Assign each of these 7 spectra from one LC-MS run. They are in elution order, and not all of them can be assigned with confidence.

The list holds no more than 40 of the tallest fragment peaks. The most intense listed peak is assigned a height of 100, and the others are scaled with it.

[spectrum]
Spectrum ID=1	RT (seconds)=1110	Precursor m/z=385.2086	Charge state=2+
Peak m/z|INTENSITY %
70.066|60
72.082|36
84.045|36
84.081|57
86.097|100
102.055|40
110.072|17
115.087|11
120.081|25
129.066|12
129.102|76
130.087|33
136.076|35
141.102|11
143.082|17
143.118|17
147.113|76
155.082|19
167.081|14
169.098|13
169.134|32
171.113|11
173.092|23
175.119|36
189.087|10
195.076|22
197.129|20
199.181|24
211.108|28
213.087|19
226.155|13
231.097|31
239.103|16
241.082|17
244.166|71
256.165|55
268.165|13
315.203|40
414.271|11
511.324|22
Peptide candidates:
  EEPVAPK (95%)
Chemical formula: C34H56N8O12
Bond coverage: 5 of 6
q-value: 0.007
Ion assignments: {"129.102": "y1-H2O", "147.113": "y1", "244.166": "y2", "70.066": "imm(P)", "84.081": "imm(K-NH3)", "256.165": "y5 2+", "315.203": "y3", "102.055": "a1", "84.045": "imm(E-H2O)", "72.082": "imm(V)", "130.087": "y1-NH3", "169.134": "internal-PV-CO", "231.097": "a2", "511.324": "y5", "197.129": "internal-PV", "241.082": "b2-H2O", "143.118": "internal-VA-CO", "226.155": "y2-H2O", "169.098": "internal-AP", "268.165": "internal-PVA", "141.102": "internal-AP-CO", "414.271": "y4", "171.113": "internal-VA"}

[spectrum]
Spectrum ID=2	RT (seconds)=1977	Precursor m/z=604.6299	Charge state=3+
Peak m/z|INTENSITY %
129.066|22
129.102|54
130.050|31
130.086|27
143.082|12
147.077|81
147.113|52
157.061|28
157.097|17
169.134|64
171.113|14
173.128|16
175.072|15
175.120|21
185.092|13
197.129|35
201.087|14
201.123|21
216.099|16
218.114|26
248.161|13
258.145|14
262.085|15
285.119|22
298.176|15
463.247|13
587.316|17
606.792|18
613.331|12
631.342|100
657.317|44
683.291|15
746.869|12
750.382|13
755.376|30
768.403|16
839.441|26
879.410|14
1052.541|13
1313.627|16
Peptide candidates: no peptide assigned

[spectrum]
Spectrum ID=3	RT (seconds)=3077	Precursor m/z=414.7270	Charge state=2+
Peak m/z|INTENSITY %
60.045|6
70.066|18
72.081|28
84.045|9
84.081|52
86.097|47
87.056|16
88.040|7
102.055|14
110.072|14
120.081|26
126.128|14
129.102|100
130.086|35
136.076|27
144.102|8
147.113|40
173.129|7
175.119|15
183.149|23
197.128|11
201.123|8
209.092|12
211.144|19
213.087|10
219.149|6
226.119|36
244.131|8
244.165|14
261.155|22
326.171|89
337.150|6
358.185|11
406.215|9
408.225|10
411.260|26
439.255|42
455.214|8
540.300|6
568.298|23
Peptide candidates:
  PEIVENK (30%)
  TEKPEPK (5%)
  other (65%)
The fragments do not clearly separate these candidates.
Ion assignments for the first candidate: {"129.102": "y1-H2O", "84.081": "imm(K-NH3)", "86.097": "imm(L/I)", "439.255": "b4", "147.113": "y1", "130.086": "y1-NH3", "72.081": "imm(V)", "411.260": "a4", "568.298": "b5", "261.155": "y2", "70.066": "imm(P)", "87.056": "imm(N)", "102.055": "imm(E)", "209.092": "b2-H2O", "406.215": "precursor-NH3 2+", "84.045": "imm(E-H2O)", "244.131": "y2-NH3", "540.300": "a5"}

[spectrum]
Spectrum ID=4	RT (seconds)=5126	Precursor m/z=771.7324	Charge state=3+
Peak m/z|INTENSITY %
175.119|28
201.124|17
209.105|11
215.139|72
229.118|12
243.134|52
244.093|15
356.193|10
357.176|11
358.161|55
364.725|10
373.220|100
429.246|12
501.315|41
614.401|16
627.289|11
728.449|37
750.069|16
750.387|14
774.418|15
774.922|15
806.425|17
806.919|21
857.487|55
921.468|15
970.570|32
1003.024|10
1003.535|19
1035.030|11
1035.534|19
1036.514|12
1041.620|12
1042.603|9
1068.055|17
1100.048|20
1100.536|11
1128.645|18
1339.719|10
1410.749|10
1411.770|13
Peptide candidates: no reliable match

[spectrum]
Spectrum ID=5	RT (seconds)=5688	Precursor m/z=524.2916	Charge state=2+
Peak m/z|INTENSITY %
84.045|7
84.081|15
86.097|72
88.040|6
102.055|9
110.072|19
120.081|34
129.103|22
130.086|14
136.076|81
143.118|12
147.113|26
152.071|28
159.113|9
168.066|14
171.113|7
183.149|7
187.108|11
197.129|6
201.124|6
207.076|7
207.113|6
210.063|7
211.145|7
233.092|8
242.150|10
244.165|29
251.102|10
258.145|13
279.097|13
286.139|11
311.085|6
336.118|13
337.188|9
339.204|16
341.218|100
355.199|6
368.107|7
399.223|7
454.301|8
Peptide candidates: unassigned

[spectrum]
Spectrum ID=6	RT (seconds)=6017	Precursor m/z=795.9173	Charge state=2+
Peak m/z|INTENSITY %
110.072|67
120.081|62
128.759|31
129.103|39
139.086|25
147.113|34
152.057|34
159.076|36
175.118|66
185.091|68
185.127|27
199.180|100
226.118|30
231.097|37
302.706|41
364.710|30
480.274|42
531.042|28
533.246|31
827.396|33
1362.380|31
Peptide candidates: not identified

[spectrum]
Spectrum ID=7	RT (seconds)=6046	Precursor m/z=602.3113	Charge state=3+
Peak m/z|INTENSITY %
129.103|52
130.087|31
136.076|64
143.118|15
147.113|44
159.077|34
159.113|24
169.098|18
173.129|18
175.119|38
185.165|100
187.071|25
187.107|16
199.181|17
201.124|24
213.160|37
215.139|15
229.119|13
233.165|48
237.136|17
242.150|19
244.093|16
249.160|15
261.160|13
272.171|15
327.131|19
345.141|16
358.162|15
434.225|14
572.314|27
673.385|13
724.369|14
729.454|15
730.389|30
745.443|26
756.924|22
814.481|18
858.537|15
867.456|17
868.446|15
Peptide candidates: not identified

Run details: The study's record names Caenorhabditis elegans and Homo sapiens. The study examines how metazoan cells clear proteins made by stop codon readthrough into the 3′UTR, involving the BAG6 chaperone complex and the ribosome collision sensor GCN1. Proteomics covers affinity pull-downs (GFP-Trap interactome and mRNA pull-down of a YFP reporter) from C. elegans and samples from human HEK293 cells. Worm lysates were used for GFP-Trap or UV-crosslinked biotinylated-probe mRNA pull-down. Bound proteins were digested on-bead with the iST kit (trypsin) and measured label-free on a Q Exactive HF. Digestion was done with trypsin. The fragmentation method was HCD, and the measurements were made on Q Exactive HF.